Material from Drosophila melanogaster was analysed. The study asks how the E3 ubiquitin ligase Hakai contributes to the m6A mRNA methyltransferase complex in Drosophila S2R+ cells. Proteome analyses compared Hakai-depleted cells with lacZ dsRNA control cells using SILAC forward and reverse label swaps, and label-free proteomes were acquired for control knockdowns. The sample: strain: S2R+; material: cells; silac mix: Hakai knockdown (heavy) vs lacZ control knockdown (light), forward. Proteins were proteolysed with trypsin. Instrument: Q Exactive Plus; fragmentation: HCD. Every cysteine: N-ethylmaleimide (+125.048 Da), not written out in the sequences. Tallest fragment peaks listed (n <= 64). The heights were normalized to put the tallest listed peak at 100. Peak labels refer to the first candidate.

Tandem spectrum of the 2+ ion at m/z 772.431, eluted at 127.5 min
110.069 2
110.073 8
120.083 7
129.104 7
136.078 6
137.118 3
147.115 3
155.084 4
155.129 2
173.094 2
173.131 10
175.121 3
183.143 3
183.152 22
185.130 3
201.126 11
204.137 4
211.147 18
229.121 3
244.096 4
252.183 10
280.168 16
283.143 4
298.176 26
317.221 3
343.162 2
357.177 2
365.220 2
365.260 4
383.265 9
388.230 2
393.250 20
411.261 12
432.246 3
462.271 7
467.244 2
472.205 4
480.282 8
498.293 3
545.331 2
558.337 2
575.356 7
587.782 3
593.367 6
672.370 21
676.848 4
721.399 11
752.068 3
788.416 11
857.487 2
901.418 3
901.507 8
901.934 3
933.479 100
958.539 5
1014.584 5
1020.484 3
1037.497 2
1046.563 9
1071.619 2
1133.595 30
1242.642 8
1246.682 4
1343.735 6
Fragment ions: 175.121 y1 +R | 388.230 y3 +VN | 558.337 y5 +GI | 721.399 y6 +Y | 933.479 y8 +PD | 467.244 y8++ | 1046.563 y9 +I | 1133.595 y10 +S | 1246.682 y11 +I | 1343.735 y12 +P | 672.370 y12++ | 201.126 b2 +SL | 298.176 b3 +P | 411.261 b4 +I | 498.293 b5 +S | 280.168 b3-H2O | 393.250 b4-H2O | 480.282 b5-H2O | 593.367 b6-H2O | 173.131 a2 | 383.265 a4 | 136.078 imm(Y)
Possible identities:
#1 SLPISIPDYGIVNR: very high, 99%
PTMs: none
Chemical formula: C70H114N18O21
Calculated mass: 1542.8406 Da
Intensity explained: 60%
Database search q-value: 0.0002
Source protein: LD13361p (Snx27, Q9W486)
Position in protein: 167-180
Observed mass: 1542.847 Da
Order not shown by the fragments: S1-L2, P7-D8, G10-I11, V12-N13